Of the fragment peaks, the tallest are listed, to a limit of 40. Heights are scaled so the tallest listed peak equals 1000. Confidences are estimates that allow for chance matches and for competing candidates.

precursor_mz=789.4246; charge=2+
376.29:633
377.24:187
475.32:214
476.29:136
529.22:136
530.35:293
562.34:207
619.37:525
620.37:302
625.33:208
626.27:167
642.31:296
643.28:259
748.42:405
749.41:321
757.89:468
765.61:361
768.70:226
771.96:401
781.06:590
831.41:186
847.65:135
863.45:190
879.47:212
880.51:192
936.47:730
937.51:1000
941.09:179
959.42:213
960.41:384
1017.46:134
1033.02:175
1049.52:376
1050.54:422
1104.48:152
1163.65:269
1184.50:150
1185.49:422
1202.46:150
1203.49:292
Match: SDNVLLGMEGSVK(tmt)
Match confidence: 99%
Theoretical neutral mass: 1576.8333 Da
Precursor mass error: +0.8 ppm
Bonds covered: 8 of 12
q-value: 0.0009
Protein match: Serine/threonine-protein kinase PAK 2 (PAK2, Q13177)
Residues: 371-383
Observed mass: 1576.835 Da
Interpreted peaks:
m/z 376.29: y1
m/z 377.24: y1 iso1
m/z 475.32: y2
m/z 529.22: b5
m/z 562.34: y3
m/z 619.37: y4
m/z 625.33: b6-NH3
m/z 642.31: b6
m/z 748.42: y5
m/z 879.47: y6
m/z 936.47: y7
m/z 959.42: b9
m/z 1049.52: y8
m/z 1184.50: b12-H2O
m/z 1185.49: b12-NH3
m/z 1202.46: b12

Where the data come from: Derived from Homo sapiens. Sample conditions: run type: fraction series; strain: Jurkat; material: cells; health: T-cell acute lymphoblastic leukemia cell line; time: 4 hours; tmt channels: vehicle (DMSO) x3, ALV1 1 µM, ALV2 1 µM; fraction: 1. Digested with trypsin. Recorded with CID fragmentation (instrument: Orbitrap Fusion Lumos). Expect fragment mass errors of up to 0.5 m/z.